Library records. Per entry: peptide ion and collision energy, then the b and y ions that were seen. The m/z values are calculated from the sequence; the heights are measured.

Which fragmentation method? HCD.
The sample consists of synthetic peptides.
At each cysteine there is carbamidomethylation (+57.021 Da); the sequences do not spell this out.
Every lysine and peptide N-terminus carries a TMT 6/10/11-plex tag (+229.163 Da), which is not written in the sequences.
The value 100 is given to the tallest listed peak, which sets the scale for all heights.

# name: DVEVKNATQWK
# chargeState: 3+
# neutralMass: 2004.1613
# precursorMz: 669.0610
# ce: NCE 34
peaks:
345.197:69.1 b1+ | 376.276:100.0 y1+ | 444.266:5.9 b2+ | 515.321:16.2 b5++ | 562.355:17.7 y2+ |
572.342:13.2 b6++ | 573.308:16.2 b3+ | 607.861:20.6 b7++ | 658.385:20.6 b8++ | 667.403:8.8 y7++ |
672.377:7.4 b4+ | 690.414:10.3 y3+ | 716.937:10.3 y8++ | 722.414:13.2 b9++ | 781.459:7.4 y9++ |
791.461:11.8 y4+ | 815.454:7.4 b10++ | 830.993:19.1 y10++ | 862.498:11.8 y5+ | 976.541:7.4 y6+

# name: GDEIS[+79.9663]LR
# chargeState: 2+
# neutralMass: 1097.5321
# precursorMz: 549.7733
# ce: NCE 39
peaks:
175.119:100.0 y1+ | 287.192:7.0 b1+ | 288.203:33.0 y2+ | 402.219:64.0 b2+ | 531.261:70.0 b3+ |
644.345:20.0 b4+

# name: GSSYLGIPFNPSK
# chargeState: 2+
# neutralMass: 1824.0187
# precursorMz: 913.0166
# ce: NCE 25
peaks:
287.192:2.0 b1+ | 374.224:3.0 b2+ | 376.276:7.0 y1+ | 461.256:4.0 b3+ | 560.361:30.0 y3+ |
624.319:9.0 b4+ | 674.403:8.0 y4+ | 737.403:18.0 b5+ | 794.425:19.0 b6+ | 821.472:2.0 y5+ |
907.509:88.0 b7+ | 918.525:100.0 y6+ | 1031.609:4.0 y7+ | 1088.630:15.0 y8+ | 1151.630:4.0 b9+ |
1201.714:6.0 y9+ | 1265.673:14.0 b10+ | 1364.778:2.0 y10+ | 1449.758:2.0 b12+ | 1538.842:1.0 y12+

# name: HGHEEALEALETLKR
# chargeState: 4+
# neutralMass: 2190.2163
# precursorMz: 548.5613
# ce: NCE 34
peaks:
175.119:11.0 y1+ | 281.158:54.0 b3++ | 345.680:79.0 b4++ | 367.229:12.0 b1+ | 373.758:22.0 y4++ |
410.201:100.0 b5++ | 424.251:22.0 b2+ | 438.279:6.0 y5++ | 445.720:85.0 b6++ | 494.821:12.0 y6++ |
502.262:12.0 b7++ | 530.340:57.0 y7++ | 561.310:30.0 b3+ | 566.783:19.0 b8++ | 589.998:8.0 y13+++ |
594.861:87.0 y8++ | 602.301:17.0 b9++ | 609.005:3.0 y14+++ | 651.403:71.0 y9++ | 673.042:2.0 b14+++ |
686.922:83.0 y10++ | 690.352:4.0 b4+ | 746.509:2.0 y4+ | 751.443:66.0 y11++ | 815.964:35.0 y12++ |
819.395:2.0 b5+ | 890.432:4.0 b6+ | 988.635:2.0 y6+ | 1059.672:2.0 y7+ | 1188.715:1.0 y8+

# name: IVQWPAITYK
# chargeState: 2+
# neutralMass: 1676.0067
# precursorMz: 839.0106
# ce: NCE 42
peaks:
343.254:100.0 b1+ | 376.276:39.0 y1+ | 442.323:78.0 b2+ | 539.339:28.0 y2+ | 570.381:98.0 b3+ |
640.387:35.0 y3+ | 753.471:11.0 y4+ | 756.461:18.0 b4+ | 824.508:5.0 y5+ | 853.513:2.0 b5+ |
921.561:37.0 y6+ | 924.550:5.0 b6+ | 1037.635:1.0 b7+ | 1107.640:4.0 y7+ | 1138.682:1.0 b8+ |
1235.699:1.0 y8+

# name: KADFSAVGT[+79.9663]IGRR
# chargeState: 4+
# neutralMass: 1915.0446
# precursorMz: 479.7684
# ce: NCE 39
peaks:
130.085:2.0 y3+++ | 175.119:42.0 y1+ | 194.624:8.0 y3++ | 251.166:21.0 y4++ | 294.218:9.0 b1++ |
329.736:6.0 b2++ | 331.220:2.0 y2+ | 387.250:97.0 b3++ | 388.242:15.0 y3+ | 460.784:25.0 b4++ |
501.326:5.0 y4+ | 504.300:78.0 b5++ | 539.818:100.0 b6++ | 589.353:14.0 b7++ | 617.863:10.0 b8++

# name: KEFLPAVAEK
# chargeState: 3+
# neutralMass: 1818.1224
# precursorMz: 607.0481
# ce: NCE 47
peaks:
294.218:11.0 b1++ | 358.739:100.0 b2++ | 376.276:28.0 y1+ | 432.273:38.0 b3++ | 488.815:16.0 b4++ |
505.318:13.0 y2+ | 537.342:5.0 b5++ | 572.860:5.0 b6++ | 576.355:20.0 y3+ | 587.428:7.0 b1+ |
675.424:7.0 y4+ | 716.471:11.0 b2+ | 746.461:5.0 y5+ | 843.514:7.0 y6+ | 863.539:6.0 b3+ |
976.623:3.0 b4+

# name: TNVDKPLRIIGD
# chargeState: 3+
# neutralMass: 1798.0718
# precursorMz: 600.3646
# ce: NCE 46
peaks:
134.045:8.0 y1+ | 191.066:6.0 y2+ | 304.150:2.0 y3+ | 331.218:21.0 b1+ | 445.261:40.0 b2+ |
508.811:89.0 b5++ | 544.329:21.0 b3+ | 557.337:8.0 b6++ | 570.869:37.0 y8++ | 573.336:11.0 y5+ |
613.879:20.0 b7++ | 659.356:100.0 b4+ | 677.916:4.0 y10++ | 686.420:10.0 y6+ | 734.938:2.0 y11++ |
783.472:31.0 y7+ | 1140.730:6.0 y8+ | 1354.826:3.0 y10+

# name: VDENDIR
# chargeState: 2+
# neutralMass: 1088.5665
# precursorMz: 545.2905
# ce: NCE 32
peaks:
175.119:9.0 y1+ | 288.203:100.0 y2+ | 329.239:4.0 b1+ | 444.266:7.0 b2+ | 517.273:1.0 y4+ |
573.308:2.0 b3+ | 646.315:3.0 y5+ | 687.351:2.0 b4+ | 761.342:1.0 y6+ | 802.378:43.0 b5+ |
915.462:1.0 b6+